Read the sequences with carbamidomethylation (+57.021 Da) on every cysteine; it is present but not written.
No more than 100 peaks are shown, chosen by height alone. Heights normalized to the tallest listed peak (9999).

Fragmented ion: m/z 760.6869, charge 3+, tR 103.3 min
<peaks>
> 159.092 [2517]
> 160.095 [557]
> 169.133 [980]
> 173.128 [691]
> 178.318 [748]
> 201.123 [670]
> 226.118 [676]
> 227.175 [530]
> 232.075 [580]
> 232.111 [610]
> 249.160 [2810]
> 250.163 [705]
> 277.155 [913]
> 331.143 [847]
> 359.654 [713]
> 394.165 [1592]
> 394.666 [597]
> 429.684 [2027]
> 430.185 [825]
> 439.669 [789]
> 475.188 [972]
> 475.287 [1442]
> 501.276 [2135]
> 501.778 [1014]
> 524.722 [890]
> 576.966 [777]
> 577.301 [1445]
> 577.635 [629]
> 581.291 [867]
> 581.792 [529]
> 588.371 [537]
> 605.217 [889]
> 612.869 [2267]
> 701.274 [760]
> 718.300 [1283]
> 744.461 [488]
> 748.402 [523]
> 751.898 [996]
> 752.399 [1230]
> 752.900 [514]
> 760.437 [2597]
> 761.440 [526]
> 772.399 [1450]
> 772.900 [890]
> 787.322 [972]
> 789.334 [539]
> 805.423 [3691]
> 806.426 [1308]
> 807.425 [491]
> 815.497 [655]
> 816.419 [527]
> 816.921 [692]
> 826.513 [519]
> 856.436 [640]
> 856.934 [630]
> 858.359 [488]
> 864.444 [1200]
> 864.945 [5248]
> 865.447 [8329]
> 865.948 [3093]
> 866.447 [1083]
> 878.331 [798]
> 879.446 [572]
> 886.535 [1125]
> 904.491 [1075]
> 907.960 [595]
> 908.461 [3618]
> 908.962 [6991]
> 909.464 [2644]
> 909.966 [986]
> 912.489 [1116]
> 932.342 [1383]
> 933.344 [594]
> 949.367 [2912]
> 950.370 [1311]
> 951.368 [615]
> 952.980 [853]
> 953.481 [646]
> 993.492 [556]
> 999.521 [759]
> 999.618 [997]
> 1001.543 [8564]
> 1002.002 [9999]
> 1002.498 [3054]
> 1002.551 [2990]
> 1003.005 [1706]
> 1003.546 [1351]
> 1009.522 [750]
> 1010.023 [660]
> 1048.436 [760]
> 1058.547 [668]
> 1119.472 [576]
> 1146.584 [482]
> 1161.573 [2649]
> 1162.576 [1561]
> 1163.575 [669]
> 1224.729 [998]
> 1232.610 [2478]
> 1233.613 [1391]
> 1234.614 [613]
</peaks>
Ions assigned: y4 = 475.287, y5 = 588.371, y6 = 748.402, y7 = 805.423, y8 = 904.491, y9 = 1001.543, y9++ = 501.276, y10 = 1161.573, y10++ = 581.291, y11 = 1232.610, b3 = 331.143, b5 = 605.217, b6 = 718.300, b7 = 878.331, b8 = 949.367, b9 = 1048.436, b10 = 1119.472, b6-NH3 = 701.274, b8-NH3 = 932.342, a2 = 232.111, y9++ M+1 = 501.778, y10++ M+1 = 581.792, y7 M+1 = 806.426, y7 M+2 = 807.425, b8-NH3 M+1 = 933.344, b8 M+1 = 950.370, b8 M+2 = 951.368, y9 M+1 = 1002.551, y9 M+2 = 1003.546, y10 M+1 = 1162.576, y10 M+2 = 1163.575, y11 M+1 = 1233.613, y11 M+2 = 1234.614
Suggested sequence: CVACNLCAVACPVGCISLQK (confidence 99%)
Modifications: only the fixed ones | Formula: C92H158N28O29S5 | Calculated monoisotopic mass: 2279.0353 Da | Matched intensity: 33% | Backbone bonds with an ion: 13 of 19 | Residues whose order the peaks leave open: C1-A3, C4-N5, S17-K20

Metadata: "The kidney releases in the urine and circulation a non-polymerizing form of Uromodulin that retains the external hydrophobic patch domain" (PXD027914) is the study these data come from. Sample details: organism: Homo sapiens; method: Orbitrap Fusion Lumos, trypsin digest, EThcD. enzyme=trypsin. Frag. method: HCD.